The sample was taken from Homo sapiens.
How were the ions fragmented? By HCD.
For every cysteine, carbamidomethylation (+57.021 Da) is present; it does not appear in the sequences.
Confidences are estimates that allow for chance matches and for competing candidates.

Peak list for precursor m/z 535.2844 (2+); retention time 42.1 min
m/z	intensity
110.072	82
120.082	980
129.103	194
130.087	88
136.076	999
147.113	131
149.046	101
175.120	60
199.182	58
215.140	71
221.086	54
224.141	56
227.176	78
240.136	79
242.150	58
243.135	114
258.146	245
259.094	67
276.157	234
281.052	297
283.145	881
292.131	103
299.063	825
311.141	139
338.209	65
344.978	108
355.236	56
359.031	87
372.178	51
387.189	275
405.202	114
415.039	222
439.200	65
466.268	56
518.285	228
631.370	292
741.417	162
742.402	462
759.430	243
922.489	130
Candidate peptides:
* FYQLLEEK [0.99]
Molecular formula: C51H76N10O15
Precursor mass error: +4.8 ppm
From protein: Nonsense-mediated mRNA decay factor SMG8 (SMG8, Q8ND04)
Neutral mass: 1068.554 Da
Residues the ladder does not order: none
Identified fragments: 136.076 [imm Y], 120.082 [imm F], 283.145 [a2], 742.402 [y6-NH3], 631.370 [y5], 387.189 [y3-H2O], 258.146 [y2-H2O], 759.430 [y6], 276.157 [y2], 518.285 [y4], 129.103 [y1-H2O], 741.417 [y6-H2O], 311.141 [b2], 147.113 [y1], 922.489 [y7], 243.135 [int LE], 405.202 [y3], 292.131 [int YQ], 130.087 [y1-NH3], 227.176 [int LL], 215.140 [int LE-CO], 259.094 [int EE], 439.200 [b3], 199.182 [int LL-CO], 242.150 [int QL], 355.236 [int QLL], 372.178 [int LEE]